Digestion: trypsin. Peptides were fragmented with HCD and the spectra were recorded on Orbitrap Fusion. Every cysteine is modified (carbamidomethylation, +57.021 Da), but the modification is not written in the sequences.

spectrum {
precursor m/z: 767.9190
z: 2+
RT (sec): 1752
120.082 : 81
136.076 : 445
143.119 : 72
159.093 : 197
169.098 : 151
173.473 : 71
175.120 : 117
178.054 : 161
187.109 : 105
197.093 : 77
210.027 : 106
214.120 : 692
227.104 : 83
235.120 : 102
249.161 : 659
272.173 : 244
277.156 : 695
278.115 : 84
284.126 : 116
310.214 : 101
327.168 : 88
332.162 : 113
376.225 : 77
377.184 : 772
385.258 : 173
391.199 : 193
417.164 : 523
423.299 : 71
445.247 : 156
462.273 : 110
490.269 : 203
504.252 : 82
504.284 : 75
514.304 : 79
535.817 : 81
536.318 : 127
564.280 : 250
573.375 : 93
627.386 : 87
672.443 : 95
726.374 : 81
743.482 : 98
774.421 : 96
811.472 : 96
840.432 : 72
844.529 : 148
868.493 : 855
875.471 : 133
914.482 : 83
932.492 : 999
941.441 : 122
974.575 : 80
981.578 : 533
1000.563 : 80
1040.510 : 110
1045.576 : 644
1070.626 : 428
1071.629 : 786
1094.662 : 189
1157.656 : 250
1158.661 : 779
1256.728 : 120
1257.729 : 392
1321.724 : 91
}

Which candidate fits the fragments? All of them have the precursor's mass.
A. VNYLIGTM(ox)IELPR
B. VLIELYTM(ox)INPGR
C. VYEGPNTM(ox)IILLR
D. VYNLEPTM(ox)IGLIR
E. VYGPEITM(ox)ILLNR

A; VNYLIGTM(ox)IELPR.

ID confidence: 0.99
Assignments:
  175.120 y1
  272.173 y2
  385.258 y3
  514.304 y4
  627.386 y5
  774.421 y6
  875.471 y7
  932.492 y8
  1045.576 y9
  1158.661 y10
  1321.724 y11
  214.120 b2
  377.184 b3
  490.269 b4
  811.472 y7-CH4SO
  868.493 y8-CH4SO
  914.482 y8-H2O
  981.578 y9-CH4SO
  1094.662 y10-CH4SO
  1257.729 y11-CH4SO
  197.093 b2-NH3
  462.273 a4
  391.199 int. NYL
  504.284 int. NYLI
  136.076 immonium Y